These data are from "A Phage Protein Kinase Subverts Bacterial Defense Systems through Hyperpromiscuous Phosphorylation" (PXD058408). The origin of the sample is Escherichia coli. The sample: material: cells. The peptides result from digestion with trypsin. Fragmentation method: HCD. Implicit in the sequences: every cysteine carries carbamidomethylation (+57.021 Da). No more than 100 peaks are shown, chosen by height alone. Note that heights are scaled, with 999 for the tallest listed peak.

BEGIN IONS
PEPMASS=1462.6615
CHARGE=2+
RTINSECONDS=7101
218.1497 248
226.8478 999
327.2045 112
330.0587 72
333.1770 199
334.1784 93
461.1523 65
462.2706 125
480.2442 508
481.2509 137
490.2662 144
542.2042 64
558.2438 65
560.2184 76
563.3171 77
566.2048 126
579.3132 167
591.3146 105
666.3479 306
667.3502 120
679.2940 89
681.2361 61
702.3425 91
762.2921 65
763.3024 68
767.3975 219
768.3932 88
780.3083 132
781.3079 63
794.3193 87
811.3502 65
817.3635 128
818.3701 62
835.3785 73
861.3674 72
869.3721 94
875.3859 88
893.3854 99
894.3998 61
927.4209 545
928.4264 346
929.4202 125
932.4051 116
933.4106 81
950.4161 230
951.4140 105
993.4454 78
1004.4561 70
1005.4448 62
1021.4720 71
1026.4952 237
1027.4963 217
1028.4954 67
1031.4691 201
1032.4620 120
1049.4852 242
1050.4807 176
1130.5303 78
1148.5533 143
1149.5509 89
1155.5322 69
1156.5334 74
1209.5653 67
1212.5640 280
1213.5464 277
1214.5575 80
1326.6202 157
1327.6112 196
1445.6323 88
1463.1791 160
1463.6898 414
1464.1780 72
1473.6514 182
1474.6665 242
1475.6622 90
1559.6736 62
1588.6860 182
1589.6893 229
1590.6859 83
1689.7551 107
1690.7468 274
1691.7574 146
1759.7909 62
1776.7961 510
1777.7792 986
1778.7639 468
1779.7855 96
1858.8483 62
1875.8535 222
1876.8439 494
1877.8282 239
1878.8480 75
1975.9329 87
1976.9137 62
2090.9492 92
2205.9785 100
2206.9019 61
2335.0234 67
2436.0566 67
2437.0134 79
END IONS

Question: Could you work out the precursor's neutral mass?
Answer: Multiplying (m/z − 1.00728) by 2 gives a neutral mass of 2923.308 Da.

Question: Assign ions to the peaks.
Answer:
218.1497: y2
327.2045: b4
333.1770: y3
334.1784: int LGY
461.1523: int TEDD
462.2706: a5
480.2442: y4
481.2509: y4 iso1
490.2662: b5
563.3171: a6
579.3132: y5
591.3146: b6
666.3479: y6
667.3502: y6 iso1
702.3425: b7-H2O
767.3975: y7
817.3635: b8-H2O
818.3701: b8-H2O iso1
835.3785: b8
927.4209: y8
928.4264: y8 iso1
932.4051: b9-H2O
933.4106: b9-H2O iso1
950.4161: b9
951.4140: b9 iso1
1026.4952: y9
1027.4963: y9 iso1
1028.4954: y9 iso2
1031.4691: b10-H2O
1049.4852: b10
1050.4807: b10 iso1
1130.5303: b11-H2O
1148.5533: b11
1149.5509: b11 iso1
1155.5322: y10
1156.5334: y10 iso1
1212.5640: y11
1326.6202: y12
1473.6514: y13
1474.6665: y13 iso1
1475.6622: y13 iso2
1588.6860: y14
1589.6893: y14 iso1
1590.6859: y14 iso2
1689.7551: y15
1776.7961: y16
1858.8483: y17-NH3
1875.8535: y17
1876.8439: y17 iso1

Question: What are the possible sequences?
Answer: GVLGYTEDDVVSTDFNGEVCTSVFDAK (0.99)